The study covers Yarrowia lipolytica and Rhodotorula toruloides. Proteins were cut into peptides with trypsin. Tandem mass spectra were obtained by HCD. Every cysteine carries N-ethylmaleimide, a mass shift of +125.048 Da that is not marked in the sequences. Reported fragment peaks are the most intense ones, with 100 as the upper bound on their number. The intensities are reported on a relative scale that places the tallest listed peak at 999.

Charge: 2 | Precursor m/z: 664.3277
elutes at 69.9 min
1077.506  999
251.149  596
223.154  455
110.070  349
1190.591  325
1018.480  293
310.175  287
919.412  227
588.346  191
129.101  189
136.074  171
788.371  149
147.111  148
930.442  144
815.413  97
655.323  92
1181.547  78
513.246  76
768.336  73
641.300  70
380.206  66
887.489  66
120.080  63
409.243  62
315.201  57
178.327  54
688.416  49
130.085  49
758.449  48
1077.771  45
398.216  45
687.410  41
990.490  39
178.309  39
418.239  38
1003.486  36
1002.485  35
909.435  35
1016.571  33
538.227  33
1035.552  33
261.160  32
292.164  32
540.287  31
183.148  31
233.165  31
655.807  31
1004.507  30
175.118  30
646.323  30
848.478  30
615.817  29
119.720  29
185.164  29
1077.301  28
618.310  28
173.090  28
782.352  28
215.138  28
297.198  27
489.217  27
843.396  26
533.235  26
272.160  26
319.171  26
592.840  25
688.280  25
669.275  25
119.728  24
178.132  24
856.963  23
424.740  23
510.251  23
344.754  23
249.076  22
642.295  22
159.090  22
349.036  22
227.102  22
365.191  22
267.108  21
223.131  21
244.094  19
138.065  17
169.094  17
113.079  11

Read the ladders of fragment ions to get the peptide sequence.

Neutral precursor mass: 1326.641 Da, from m/z 664.3277 at charge 2+.

Reading from the C-terminal end, the y series starts at water plus a proton (19.018):
y1 147.111: +128.093 = K
y2 310.175: +163.064 = Y
y3 409.243: +99.068 = V
y4 540.287: +131.044 = M
y6 815.413: +275.126 = a gap consistent with F + Q, or K + M(+15.99)
y7 930.442: +115.029 = D
y8 1077.506: +147.064 = F
y9 1190.591: +113.085 = L/I
From the end of the y ladder to the whole peptide (MH+): 137.06 = H

The b ladder begins at 1.007 (a proton) and is read from the N-terminus:
b2 251.149: +250.142 = a gap consistent with H + L/I
b3 398.216: +147.067 = F
b4 513.246: +115.030 = D
b5 641.300: +128.054 = Q
b6 788.371: +147.071 = F
b7 919.412: +131.041 = M
b8 1018.480: +99.068 = V
b9 1181.547: +163.067 = Y
Whole peptide (MH+, less water) minus the last b ion: 128.09 = K

Matched peptide: HLFDQFMVYK. Calculated mass: 1326.643 Da. These steps cannot tell L from I.

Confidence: firm, 99%
Peak labels: 110.070 -> immonium H; 120.080 -> immonium F; 129.101 -> y1-H2O; 130.085 -> y1-NH3; 136.074 -> immonium Y; 147.111 -> y1; 223.154 -> a2; 233.165 -> int LF-CO; 244.094 -> int DQ; 251.149 -> b2; 261.160 -> int LF; 292.164 -> y2-H2O; 310.175 -> y2; 380.206 -> b3-H2O; 398.216 -> b3; 409.243 -> y3; 513.246 -> b4; 538.227 -> int FDQF; 540.287 -> y4; 641.300 -> b5; 655.323 -> prec-H2O(2+); 655.807 -> prec-NH3(2+); 788.371 -> b6; 815.413 -> y6; 919.412 -> b7; 930.442 -> y7; 990.490 -> a8; 1018.480 -> b8; 1077.506 -> y8; 1181.547 -> b9; 1190.591 -> y9